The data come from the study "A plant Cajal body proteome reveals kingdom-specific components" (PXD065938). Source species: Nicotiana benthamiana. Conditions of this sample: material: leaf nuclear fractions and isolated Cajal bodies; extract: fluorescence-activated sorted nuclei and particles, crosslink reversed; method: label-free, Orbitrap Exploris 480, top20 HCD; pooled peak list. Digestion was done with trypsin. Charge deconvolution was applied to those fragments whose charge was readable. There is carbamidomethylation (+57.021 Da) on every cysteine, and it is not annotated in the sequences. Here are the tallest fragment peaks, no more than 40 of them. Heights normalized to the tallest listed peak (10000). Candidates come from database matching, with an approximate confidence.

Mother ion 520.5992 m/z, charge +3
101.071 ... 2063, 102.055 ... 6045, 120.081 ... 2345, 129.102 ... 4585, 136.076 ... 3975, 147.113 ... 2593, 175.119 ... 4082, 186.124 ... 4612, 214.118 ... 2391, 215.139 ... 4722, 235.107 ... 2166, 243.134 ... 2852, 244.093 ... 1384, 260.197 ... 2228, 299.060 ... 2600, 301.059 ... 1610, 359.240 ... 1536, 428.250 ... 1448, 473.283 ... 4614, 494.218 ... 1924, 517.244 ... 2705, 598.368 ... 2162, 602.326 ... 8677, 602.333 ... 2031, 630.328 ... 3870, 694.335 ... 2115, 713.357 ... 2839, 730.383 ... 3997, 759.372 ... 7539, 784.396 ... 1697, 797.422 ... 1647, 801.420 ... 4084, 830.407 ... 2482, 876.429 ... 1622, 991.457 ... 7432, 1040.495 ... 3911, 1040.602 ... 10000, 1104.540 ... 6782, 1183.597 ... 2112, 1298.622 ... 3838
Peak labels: {"y1": 175.119, "y3": 359.240, "y4": 473.283, "y5": 602.326, "y6": 730.383, "y7": 801.420, "b4": 517.244, "b5": 630.328, "b6": 759.372, "b7": 830.407, "y6-NH3": 713.357, "y7-NH3": 784.396, "a5": 602.333, "Q immonium": 101.071, "E immonium": 102.055}
Suggested sequence: KLCDIEAQENALR
Match probability: 99%
Elemental formula: C64H110N20O23S
Calculated monoisotopic mass: 1558.7773 Da
Error: -1.0 ppm
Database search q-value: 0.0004
Observed mass: 1558.776 Da
Order not shown by the fragments: K1-D4, A11-L12